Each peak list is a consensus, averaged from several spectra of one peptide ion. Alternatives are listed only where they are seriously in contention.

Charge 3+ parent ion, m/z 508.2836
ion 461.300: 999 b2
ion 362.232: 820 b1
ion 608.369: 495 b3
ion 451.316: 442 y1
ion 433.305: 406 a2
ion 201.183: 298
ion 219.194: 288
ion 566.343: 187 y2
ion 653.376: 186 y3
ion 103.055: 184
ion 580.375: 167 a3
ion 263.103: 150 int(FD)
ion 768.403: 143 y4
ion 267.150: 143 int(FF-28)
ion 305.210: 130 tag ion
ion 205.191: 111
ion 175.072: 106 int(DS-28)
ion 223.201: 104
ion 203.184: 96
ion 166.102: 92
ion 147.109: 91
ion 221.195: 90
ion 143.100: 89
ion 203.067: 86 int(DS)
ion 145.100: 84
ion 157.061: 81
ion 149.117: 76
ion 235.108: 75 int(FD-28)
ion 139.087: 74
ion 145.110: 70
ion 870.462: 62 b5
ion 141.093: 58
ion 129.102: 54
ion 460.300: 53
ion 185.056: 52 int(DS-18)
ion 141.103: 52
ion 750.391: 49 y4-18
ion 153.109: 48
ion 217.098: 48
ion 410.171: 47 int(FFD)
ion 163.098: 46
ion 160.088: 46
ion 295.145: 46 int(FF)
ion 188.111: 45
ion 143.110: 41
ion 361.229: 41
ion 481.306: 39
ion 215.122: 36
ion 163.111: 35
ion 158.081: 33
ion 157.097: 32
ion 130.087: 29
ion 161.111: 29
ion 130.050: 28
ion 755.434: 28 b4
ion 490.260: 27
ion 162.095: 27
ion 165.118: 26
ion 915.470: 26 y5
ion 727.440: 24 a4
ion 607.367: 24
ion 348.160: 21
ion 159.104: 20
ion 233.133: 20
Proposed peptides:
1) [iTRAQ8plex]-GVFFDSDK[iTRAQ8plex]: 99%
Formula: C56[13C]14H107N15[15N]2O20
Protein: DNA-directed RNA polymerase subunit beta (rpoB, P0A8V2)
Residues: 154-161
Taxon: Escherichia coli
Stretches of unproven order: none

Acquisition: The sample was obtained from Escherichia coli. The technique used to fragment the peptides was HCD.